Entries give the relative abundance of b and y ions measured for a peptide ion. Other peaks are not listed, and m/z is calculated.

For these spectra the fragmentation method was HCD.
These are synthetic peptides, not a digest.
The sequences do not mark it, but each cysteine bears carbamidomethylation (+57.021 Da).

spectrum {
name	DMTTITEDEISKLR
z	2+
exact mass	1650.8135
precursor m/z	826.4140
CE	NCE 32
M/Z & rel. int. & Annotation \\
175.119 & 7 & y_1 \\
247.075 & 22 & b_2 \\
288.203 & 4 & y_2 \\
348.122 & 10 & b_3 \\
416.298 & 3 & y_3 \\
449.170 & 5 & b_4 \\
503.330 & 10 & y_4 \\
545.791 & 9 & y_9^2 \\
562.254 & 1 & b_5 \\
602.333 & 8 & y_10^2 \\
616.414 & 7 & y_5 \\
652.856 & 8 & y_11^2 \\
663.302 & 2 & b_6 \\
703.380 & 10 & y_12^2 \\
745.457 & 16 & y_6 \\
768.901 & 2 & y_13^2 \\
860.484 & 20 & y_7 \\
989.526 & 25 & y_8 \\
1090.574 & 100 & y_9 \\
1203.658 & 26 & y_10 \\
1304.706 & 15 & y_11 \\
1405.753 & 8 & y_12 \\
}

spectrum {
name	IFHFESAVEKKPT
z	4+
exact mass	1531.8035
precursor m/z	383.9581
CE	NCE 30
M/Z & rel. int. & Annotation \\
120.066 & 38 & y_1 \\
217.118 & 91 & y_2 \\
237.158 & 5 & y_4^2 \\
261.160 & 6 & b_2 \\
301.679 & 11 & y_5^2 \\
345.213 & 37 & y_3 \\
351.213 & 29 & y_6^2 \\
386.732 & 15 & y_7^2 \\
398.219 & 20 & b_3 \\
424.891 & 100 & y_11^3 \\
430.248 & 26 & y_8^2 \\
473.914 & 58 & y_12^3 \\
494.769 & 12 & y_9^2 \\
545.287 & 14 & b_4 \\
568.303 & 63 & y_10^2 \\
602.351 & 51 & y_5 \\
636.833 & 6 & y_11^2 \\
701.419 & 14 & y_6 \\
859.488 & 11 & y_8 \\
}

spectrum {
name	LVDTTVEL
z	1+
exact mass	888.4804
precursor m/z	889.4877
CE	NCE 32
M/Z & rel. int. & Annotation \\
213.160 & 100 & b_2 \\
261.145 & 19 & y_2 \\
328.187 & 94 & b_3 \\
360.213 & 10 & y_3 \\
429.234 & 46 & b_4 \\
530.282 & 69 & b_5 \\
629.350 & 12 & b_6 \\
758.393 & 12 & b_7 \\
}

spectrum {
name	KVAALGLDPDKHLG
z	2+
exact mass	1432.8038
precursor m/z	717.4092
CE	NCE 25
M/Z & rel. int. & Annotation \\
189.123 & 3 & y_2 \\
228.171 & 4 & b_2 \\
299.208 & 5 & b_3 \\
326.182 & 33 & y_3 \\
370.245 & 9 & b_4 \\
454.277 & 23 & y_4 \\
483.329 & 21 & b_5 \\
532.790 & 2 & y_10^2 \\
540.350 & 6 & b_6 \\
603.828 & 21 & y_12^2 \\
623.351 & 31 & b_12^2 \\
653.362 & 6 & y_13^2 \\
653.434 & 8 & b_7 \\
666.357 & 51 & y_6 \\
679.893 & 100 & b_13^2 \\
768.461 & 47 & b_8 \\
781.384 & 12 & y_7 \\
894.468 & 5 & y_8 \\
951.489 & 28 & y_9 \\
980.541 & 18 & b_10 \\
1064.573 & 10 & y_10 \\
1108.636 & 17 & b_11 \\
1135.611 & 7 & y_11 \\
1206.648 & 11 & y_12 \\
1305.716 & 1 & y_13 \\
}

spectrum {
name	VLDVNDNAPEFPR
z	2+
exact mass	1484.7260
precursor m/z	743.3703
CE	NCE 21
M/Z & rel. int. & Annotation \\
213.160 & 20 & b_2 \\
272.172 & 40 & y_2 \\
328.187 & 40 & b_3 \\
419.240 & 12 & y_3 \\
427.255 & 16 & b_4 \\
541.298 & 8 & b_5 \\
579.781 & 4 & y_10^2 \\
637.294 & 16 & y_11^2 \\
645.336 & 100 & y_5 \\
656.325 & 8 & b_6 \\
693.836 & 8 & y_12^2 \\
716.373 & 20 & y_6 \\
770.368 & 4 & b_7 \\
830.416 & 20 & y_7 \\
841.405 & 28 & b_8 \\
945.442 & 24 & y_8 \\
1059.485 & 56 & y_9 \\
1158.554 & 12 & y_10 \\
1214.569 & 8 & b_11 \\
1273.581 & 36 & y_11 \\
}

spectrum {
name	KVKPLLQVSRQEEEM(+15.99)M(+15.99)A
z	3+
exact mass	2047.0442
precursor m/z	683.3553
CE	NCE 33
M/Z & rel. int. & Annotation \\
228.171 & 27 & b_2 \\
237.090 & 62 & y_2 \\
340.247 & 3 & b_6^2 \\
356.266 & 25 & b_3 \\
384.126 & 16 & y_3 \\
404.276 & 5 & b_7^2 \\
453.810 & 5 & b_8^2 \\
566.402 & 5 & b_5 \\
575.377 & 5 & b_10^2 \\
639.406 & 5 & b_11^2 \\
679.487 & 10 & b_6 \\
703.928 & 22 & b_12^2 \\
768.449 & 42 & b_13^2 \\
807.545 & 4 & b_7 \\
832.970 & 100 & b_14^2 \\
906.488 & 51 & b_15^2 \\
1142.445 & 4 & y_9 \\
1241.514 & 3 & y_10 \\
}

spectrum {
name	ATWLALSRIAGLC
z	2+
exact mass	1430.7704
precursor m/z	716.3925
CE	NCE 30
M/Z & rel. int. & Annotation \\
179.048 & 100 & y_1 \\
292.133 & 22 & y_2 \\
349.154 & 10 & y_3 \\
359.171 & 9 & b_3 \\
472.255 & 9 & b_4 \\
689.376 & 16 & y_6 \\
776.408 & 35 & y_7 \\
889.492 & 49 & y_8 \\
960.530 & 83 & y_9 \\
1012.594 & 22 & b_9 \\
1073.614 & 31 & y_10 \\
1083.631 & 40 & b_10 \\
1140.652 & 25 & b_11 \\
1253.736 & 23 & b_12 \\
}

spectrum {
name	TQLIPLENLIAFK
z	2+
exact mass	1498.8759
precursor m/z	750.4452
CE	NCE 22
M/Z & rel. int. & Annotation \\
230.114 & 25 & b_2 \\
343.198 & 62 & b_3 \\
365.218 & 2 & y_3 \\
456.282 & 49 & b_4 \\
522.808 & 3 & y_9^2 \\
579.350 & 1 & y_10^2 \\
1044.609 & 100 & y_9 \\
1157.693 & 9 & y_10 \\
1270.777 & 11 & y_11 \\
}

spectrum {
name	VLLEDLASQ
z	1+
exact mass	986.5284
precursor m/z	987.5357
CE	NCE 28
M/Z & rel. int. & Annotation \\
147.076 & 12 & y_1 \\
213.160 & 42 & b_2 \\
234.108 & 35 & y_2 \\
326.244 & 34 & b_3 \\
418.230 & 18 & y_4 \\
455.286 & 17 & b_4 \\
570.313 & 100 & b_5 \\
683.397 & 48 & b_6 \\
754.435 & 67 & b_7 \\
775.383 & 22 & y_7 \\
841.467 & 22 & b_8 \\
}

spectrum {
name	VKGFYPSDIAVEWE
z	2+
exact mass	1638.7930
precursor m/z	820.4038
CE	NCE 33
M/Z & rel. int. & Annotation \\
148.060 & 50 & y_1 \\
228.171 & 6 & b_2 \\
285.192 & 1 & b_3 \\
334.140 & 100 & y_2 \\
432.261 & 4 & b_4 \\
447.721 & 5 & b_8^2 \\
463.182 & 12 & y_3 \\
504.263 & 4 & b_9^2 \\
539.782 & 8 & b_10^2 \\
562.251 & 2 & y_4 \\
589.316 & 2 & b_11^2 \\
595.324 & 28 & b_5 \\
633.288 & 1 & y_5 \\
692.377 & 2 & b_6 \\
746.372 & 4 & y_6 \\
779.409 & 3 & b_7 \\
894.436 & 25 & b_8 \\
1007.520 & 22 & b_9 \\
1045.484 & 3 & y_9 \\
1078.557 & 44 & b_10 \\
1177.625 & 26 & b_11 \\
1306.668 & 47 & b_12 \\
}

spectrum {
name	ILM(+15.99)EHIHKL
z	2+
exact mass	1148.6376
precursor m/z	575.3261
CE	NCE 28
M/Z & rel. int. & Annotation \\
227.175 & 21 & b_2 \\
260.197 & 49 & y_2 \\
397.256 & 28 & y_3 \\
462.242 & 47 & y_7^2 \\
509.779 & 77 & b_8^2 \\
518.784 & 100 & y_8^2 \\
640.312 & 22 & b_5 \\
647.399 & 22 & y_5 \\
753.396 & 15 & b_6 \\
776.441 & 27 & y_6 \\
890.455 & 40 & b_7 \\
923.477 & 66 & y_7 \\
1036.561 & 17 & y_8 \\
}

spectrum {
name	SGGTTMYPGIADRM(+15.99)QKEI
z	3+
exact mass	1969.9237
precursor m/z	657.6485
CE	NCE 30
M/Z & rel. int. & Annotation \\
132.102 & 4 & y_1 \\
145.061 & 20 & b_2 \\
202.082 & 18 & b_3 \\
303.130 & 14 & b_4 \\
389.239 & 4 & y_3 \\
404.178 & 3 & b_5 \\
410.721 & 3 & y_6^2 \\
503.753 & 3 & y_8^2 \\
517.298 & 3 & y_4 \\
560.295 & 4 & y_9^2 \\
588.806 & 11 & y_10^2 \\
637.332 & 100 & y_11^2 \\
718.864 & 54 & y_12^2 \\
784.384 & 30 & y_13^2 \\
820.435 & 6 & y_6 \\
834.908 & 25 & y_14^2 \\
855.901 & 4 & b_16^2 \\
885.432 & 6 & y_15^2 \\
913.942 & 8 & y_16^2 \\
1006.499 & 8 & y_8 \\
1176.604 & 6 & y_10 \\
1273.657 & 15 & y_11 \\
}

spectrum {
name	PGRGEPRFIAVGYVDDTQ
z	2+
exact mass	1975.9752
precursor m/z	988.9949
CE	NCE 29
M/Z & rel. int. & Annotation \\
147.076 & 2 & y_1 \\
248.124 & 2 & y_2 \\
311.183 & 5 & b_3 \\
497.247 & 28 & b_5 \\
577.246 & 1 & y_5 \\
590.833 & 2 & b_11^2 \\
619.344 & 1 & b_12^2 \\
700.875 & 2 & b_13^2 \\
750.401 & 5 & b_7 \\
797.331 & 1 & y_7 \\
807.923 & 61 & b_15^2 \\
865.436 & 100 & b_16^2 \\
911.958 & 2 & y_16^2 \\
915.960 & 6 & b_17^2 \\
940.469 & 1 & y_17^2 \\
1383.690 & 1 & y_12 \\
1480.743 & 18 & y_13 \\
1666.807 & 2 & y_15 \\
}

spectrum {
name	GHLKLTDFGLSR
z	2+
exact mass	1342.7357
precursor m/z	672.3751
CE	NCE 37
M/Z & rel. int. & Annotation \\
175.119 & 12 & y_1 \\
195.088 & 100 & b_2 \\
262.151 & 2 & y_2 \\
308.172 & 29 & b_3 \\
432.257 & 4 & y_4 \\
436.267 & 2 & b_4 \\
518.793 & 1 & y_9^2 \\
549.351 & 3 & b_5 \\
579.325 & 47 & y_5 \\
694.352 & 6 & y_6 \\
795.400 & 21 & y_7 \\
908.484 & 34 & y_8 \\
1036.579 & 34 & y_9 \\
1149.663 & 22 & y_10 \\
}